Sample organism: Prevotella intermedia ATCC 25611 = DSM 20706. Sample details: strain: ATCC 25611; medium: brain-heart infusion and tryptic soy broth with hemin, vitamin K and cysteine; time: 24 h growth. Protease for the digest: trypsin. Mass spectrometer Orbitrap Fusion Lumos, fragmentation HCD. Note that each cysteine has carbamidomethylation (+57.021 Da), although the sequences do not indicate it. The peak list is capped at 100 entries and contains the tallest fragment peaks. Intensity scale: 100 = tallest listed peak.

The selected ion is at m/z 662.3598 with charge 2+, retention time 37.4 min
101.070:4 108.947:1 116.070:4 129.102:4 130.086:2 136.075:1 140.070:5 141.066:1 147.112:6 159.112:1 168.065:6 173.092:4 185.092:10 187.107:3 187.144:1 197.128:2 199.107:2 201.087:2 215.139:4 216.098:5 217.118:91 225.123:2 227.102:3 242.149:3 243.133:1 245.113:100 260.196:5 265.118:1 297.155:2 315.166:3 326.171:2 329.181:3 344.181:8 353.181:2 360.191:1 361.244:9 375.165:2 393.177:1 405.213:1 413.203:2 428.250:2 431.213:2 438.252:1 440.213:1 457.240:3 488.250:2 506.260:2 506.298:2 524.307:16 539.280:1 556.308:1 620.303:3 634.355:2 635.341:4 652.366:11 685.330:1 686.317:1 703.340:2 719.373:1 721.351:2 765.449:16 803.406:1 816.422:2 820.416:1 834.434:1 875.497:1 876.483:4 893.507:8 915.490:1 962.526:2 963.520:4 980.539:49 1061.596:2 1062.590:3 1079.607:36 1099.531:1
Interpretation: TE(me)VSQLQYTLK
Confidence: 85%
Close rivals: other [15%]
Modified residues: methylation on E2
Monoisotopic mass: 1322.7082 Da
Share of listed intensity explained: 88%
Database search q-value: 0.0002
Neutral mass: 1322.705 Da
Stretches of unproven order: T1-E2
Annotation: 101.070 [Q immonium], 129.102 [y1-H2O], 130.086 [y1-NH3], 136.075 [Y immonium], 147.112 [y1], 159.112 [internal-VS-CO], 187.107 [internal-VS], 187.144 [internal-TL-CO], 197.128 [internal-TL-H2O], 215.139 [internal-TL], 216.098 [internal-SQ], 217.118 [a2], 225.123 [internal-E(me)V-H2O], 227.102 [b2-H2O], 242.149 [internal-QL], 243.133 [internal-E(me)V], 245.113 [b2], 260.196 [y2], 265.118 [internal-YT], 297.155 [internal-VSQ-H2O], 315.166 [internal-VSQ], 326.171 [b3-H2O], 329.181 [internal-SQL], 344.181 [b3], 361.244 [y3], 375.165 [internal-QYT-H2O], 393.177 [internal-QYT], 405.213 [internal-LQY], 413.203 [b4-H2O], 428.250 [internal-VSQL], 431.213 [b4], 438.252 [y7-H2O²⁺], 457.240 [internal-SQLQ], 506.260 [internal-LQYT], 506.298 [y4-H2O], 524.307 [y4], 634.355 [y5-H2O], 635.341 [y5-NH3], 652.366 [y5], 765.449 [y6], 875.497 [y7-H2O], 876.483 [y7-NH3], 893.507 [y7], 962.526 [y8-H2O], 963.520 [y8-NH3], 980.539 [y8], 1061.596 [y9-H2O], 1062.590 [y9-NH3], 1079.607 [y9]